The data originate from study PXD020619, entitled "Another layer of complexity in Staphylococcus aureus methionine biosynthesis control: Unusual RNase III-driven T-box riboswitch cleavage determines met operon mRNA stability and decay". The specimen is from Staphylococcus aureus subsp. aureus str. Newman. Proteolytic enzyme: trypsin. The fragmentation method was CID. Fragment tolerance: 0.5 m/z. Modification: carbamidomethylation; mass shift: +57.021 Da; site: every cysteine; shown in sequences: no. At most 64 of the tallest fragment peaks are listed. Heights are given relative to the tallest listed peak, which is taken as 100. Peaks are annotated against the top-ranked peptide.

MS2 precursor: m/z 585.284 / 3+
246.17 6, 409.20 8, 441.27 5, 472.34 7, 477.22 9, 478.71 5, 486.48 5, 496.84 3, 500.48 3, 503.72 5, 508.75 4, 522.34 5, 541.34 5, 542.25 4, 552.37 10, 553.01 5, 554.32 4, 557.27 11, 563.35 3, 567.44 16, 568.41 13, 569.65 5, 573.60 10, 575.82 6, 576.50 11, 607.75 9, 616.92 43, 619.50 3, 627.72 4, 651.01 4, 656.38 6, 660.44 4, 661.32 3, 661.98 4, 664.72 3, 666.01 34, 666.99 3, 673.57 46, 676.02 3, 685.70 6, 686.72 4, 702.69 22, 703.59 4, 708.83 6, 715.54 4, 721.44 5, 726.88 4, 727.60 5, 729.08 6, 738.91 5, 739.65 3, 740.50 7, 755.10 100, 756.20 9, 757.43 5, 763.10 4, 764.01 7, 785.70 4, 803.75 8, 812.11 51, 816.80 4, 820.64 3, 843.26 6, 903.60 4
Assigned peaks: y3 at 441.27 | y4 at 554.32 | y5 at 740.50 | y6 at 903.60 | y8++ at 552.37 | y9++ at 616.92 | y10++ at 673.57 | y11++ at 755.10 | y12++ at 812.11 | b2 at 246.17 | b3 at 409.20 | b4 at 522.34
Match: MNYLESLYWIHER
ID confidence: confident, 99%
Chemical formula: C81H116N20O22S | Monoisotopic mass: 1752.8294 Da | Share of listed intensity explained: 46% | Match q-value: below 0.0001 | Protein: Dihydrofolate synthase/folylpolyglutamate synthase (folC, A0A0H3KD82) | Protein positions: 1-13 | Precursor neutral mass: 1752.830 Da | Order taken from the database: S6-L7, H11-R13